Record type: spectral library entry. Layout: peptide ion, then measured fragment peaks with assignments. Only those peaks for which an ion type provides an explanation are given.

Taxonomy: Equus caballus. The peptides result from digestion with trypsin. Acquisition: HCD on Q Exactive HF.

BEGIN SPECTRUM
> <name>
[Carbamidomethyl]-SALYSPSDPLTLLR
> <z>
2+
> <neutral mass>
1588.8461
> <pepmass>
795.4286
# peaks
1374.76  105 y12+
1261.68  328 y11+
1098.61  431 y10+
1011.58  551 y9+
712.47  963 y6+
506.29  25 y9++
502.34  25 y4+
492.24  56 b4+
401.29  26 y3+
364.19  40 LYS internal
329.18  421 b3+
311.17  25 b3-H2O+
301.19  82 a3+
300.12  28 PSD internal
288.20  51 y2+
277.15  45 LY internal
251.10  33 YS internal
249.16  65 LY-CO internal
227.18  66 LL internal
216.10  999 b2+
215.14  64 LT internal
211.14  32 PL internal
199.18  83 LL-CO internal
198.09  225 b2-H2O+
197.13  28 LT-H2O internal
188.10  363 a2+
187.14  25 LT-CO internal
185.09  33 SP internal
183.15  35 PL-CO internal
175.12  163 y1+
145.06  26 b1+
136.08  127 imm(Y)
117.07  88 a1+
END SPECTRUM
Confidence: 0.85

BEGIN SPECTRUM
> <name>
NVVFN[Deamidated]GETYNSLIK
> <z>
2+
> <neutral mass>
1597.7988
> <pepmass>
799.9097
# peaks
1385.69  119 y12+
1286.63  351 y11+
1269.61  47 y11-NH3+
1268.61  46 y11-H2O+
1139.56  404 y10+
1121.55  41 y10-H2O+
1024.53  144 y9+
967.51  45 y8+
838.47  108 y7+
737.42  83 y6+
643.82  35 y11++
574.36  104 y5+
460.31  73 y4+
449.17  25 FN[Deamidated]GE internal
403.15  24 N[Deamidated]GET internal
313.19  376 b3+
296.16  35 b3-NH3+
295.18  41 b3-H2O+
285.19  31 a3+
260.20  40 y2+
247.14  29 VF internal
242.19  29 y2-H2O+
219.15  122 VF-CO internal
214.12  873 b2+
201.12  25 SL internal
199.14  32 VV internal
186.12  999 a2+
171.15  43 VV-CO internal
147.11  65 y1+
136.08  100 imm(Y)
130.09  44 y1-NH3+
129.10  131 y1-H2O+
120.08  252 imm(F)
END SPECTRUM
Confidence: 0.99